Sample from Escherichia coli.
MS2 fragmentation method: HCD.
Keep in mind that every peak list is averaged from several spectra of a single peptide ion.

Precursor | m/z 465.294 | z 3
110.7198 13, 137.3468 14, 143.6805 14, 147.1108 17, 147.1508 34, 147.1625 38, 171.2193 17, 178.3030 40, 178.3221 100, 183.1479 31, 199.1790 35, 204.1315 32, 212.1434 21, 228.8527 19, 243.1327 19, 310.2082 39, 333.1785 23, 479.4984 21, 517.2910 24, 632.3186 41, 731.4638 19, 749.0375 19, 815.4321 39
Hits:
* LIPLVILN(+0.98)ALEGK 90%
PTMs: deamidation on N8
Intensity explained: 28%
Source protein: dTDP-glucose 4,6-dehydratase 1 (rfbB, P37759)
Location: 207-219
Residues the ladder does not order: L1-L7, A9-E11
Assigned peaks: y1 = 147.1108; y2 = 204.1315; y5 = 517.2910; y6 = 632.3186; a2 = 199.1790; internal-PLV = 310.2082